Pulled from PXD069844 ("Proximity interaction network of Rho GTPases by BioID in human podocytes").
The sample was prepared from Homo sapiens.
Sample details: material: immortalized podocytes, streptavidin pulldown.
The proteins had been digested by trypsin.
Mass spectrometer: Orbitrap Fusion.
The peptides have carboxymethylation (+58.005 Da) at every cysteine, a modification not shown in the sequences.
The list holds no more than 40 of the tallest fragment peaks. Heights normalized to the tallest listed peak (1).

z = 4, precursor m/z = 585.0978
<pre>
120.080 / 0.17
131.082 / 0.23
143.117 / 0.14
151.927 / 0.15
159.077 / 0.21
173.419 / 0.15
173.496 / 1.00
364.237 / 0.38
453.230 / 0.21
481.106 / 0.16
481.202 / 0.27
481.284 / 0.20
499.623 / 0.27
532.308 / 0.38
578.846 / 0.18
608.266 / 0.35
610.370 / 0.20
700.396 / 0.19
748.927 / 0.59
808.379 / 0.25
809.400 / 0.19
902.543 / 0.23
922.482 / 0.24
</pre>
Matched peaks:
y7: 902.54
y12^2: 700.40
y13^2 +P: 748.93
y13^3: 499.62
b3 +LHI: 364.24
F immonium: 120.08
Candidates, best first: {"LHIPVIAPPPSLAEPLKELFR": "low, 60%"}
Neutral mass: 2336.362 Da